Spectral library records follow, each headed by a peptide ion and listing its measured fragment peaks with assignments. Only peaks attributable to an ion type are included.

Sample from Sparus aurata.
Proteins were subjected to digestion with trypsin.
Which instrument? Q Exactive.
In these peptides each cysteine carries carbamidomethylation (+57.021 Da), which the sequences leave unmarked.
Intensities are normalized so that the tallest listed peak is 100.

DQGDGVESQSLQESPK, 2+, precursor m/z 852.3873
  129.102	33% = y1-H2O
  130.085	13% = y1-NH3
  147.112	27% = y1
  157.096	11% = internal GV
  185.091	11% = internal SP
  201.122	17% = internal SL
  216.097	10% = a2
  226.081	13% = b2-H2O
  227.065	21% = b2-NH3
  229.117	14% = internal VE
  244.092	47% = b2
  244.165	43% = y2
  284.086	11% = b3-NH3
  331.196	38% = y3
  399.113	10% = b4-NH3
  456.134	11% = b5-NH3
  460.238	13% = y4
  473.161	10% = b5
  572.229	10% = b6
  588.298	24% = y5
  701.379	16% = y6
  788.411	39% = y7
  916.468	17% = y8
  1003.502	63% = y9
  1114.530	15% = y10-H2O
  1132.543	100% = y10
  1288.635	23% = y12
  1460.681	34% = y14
Conf.: near certain, 99%

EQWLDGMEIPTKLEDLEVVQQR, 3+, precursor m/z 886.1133
  215.139	33% = internal EI-CO
  240.097	52% = b2-H2O
  241.081	17% = b2-NH3
  243.133	15% = internal EI
  258.108	62% = b2
  304.095	12% = internal DGM
  318.111	16% = internal GME
  327.202	33% = internal PTK
  415.198	14% = internal WLD
  426.176	52% = b3-H2O
  431.236	17% = y3
  433.138	29% = internal DGME
  444.187	22% = b3
  530.303	28% = y4
  539.258	12% = b4-H2O
  629.371	33% = y5
  678.877	13% = y11++
  684.354	13% = internal PTKLED
  711.308	14% = b6-H2O
  758.413	30% = y6
  777.926	74% = y13++
  834.468	19% = y14++
  871.498	38% = y7
  986.526	34% = y8
  993.022	27% = y17++
  1050.537	48% = y18++
  1107.075	26% = y19++
  1115.567	48% = y9
  1200.115	25% = y20++
  1228.653	43% = y10
  1554.845	100% = y13
Conf.: near certain, 99%

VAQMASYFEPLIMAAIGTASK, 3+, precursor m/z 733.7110
  171.112	18% = b2
  175.089	8% = internal MA-CO
  183.148	42% = internal PL-CO
  200.102	12% = internal AQ
  203.084	13% = internal MA
  211.143	46% = internal PL
  216.133	6% = y2-H2O
  217.135	12% = internal IM-CO
  223.107	6% = internal SY-CO
  234.143	23% = y2
  245.130	8% = internal IM
  251.101	5% = internal SY
  274.120	11% = internal MAA
  277.117	18% = internal FE
  283.142	8% = internal YF-CO
  299.170	31% = b3
  305.180	17% = y3
  311.137	6% = internal YF
  324.226	20% = internal PLI
  331.141	15% = internal AQM
  387.205	6% = internal IMAA
  398.169	5% = internal SYF
  402.177	9% = internal AQMA
  406.227	20% = y4
  430.207	6% = b4
  445.238	8% = y5-H2O
  463.248	66% = y5
  501.246	14% = b5
  526.304	6% = internal PLIMA
  527.209	5% = internal SYFE
  570.266	6% = b6-H2O
  576.332	47% = y6
  586.835	11% = y12++
  588.276	7% = b6
  597.340	8% = internal PLIMAA
  647.368	60% = y7
  700.397	5% = y8-H2O
  718.405	80% = y8
  751.339	15% = b7
  831.437	7% = y9-H2O
  849.445	100% = y9
  880.404	6% = b8-H2O
  898.407	13% = b8
  962.528	53% = y10
  1009.434	8% = b9-H2O
  1027.449	36% = b9
  1075.611	10% = y11
  1172.664	33% = y12
  1237.585	15% = b11
Conf.: near certain, 99%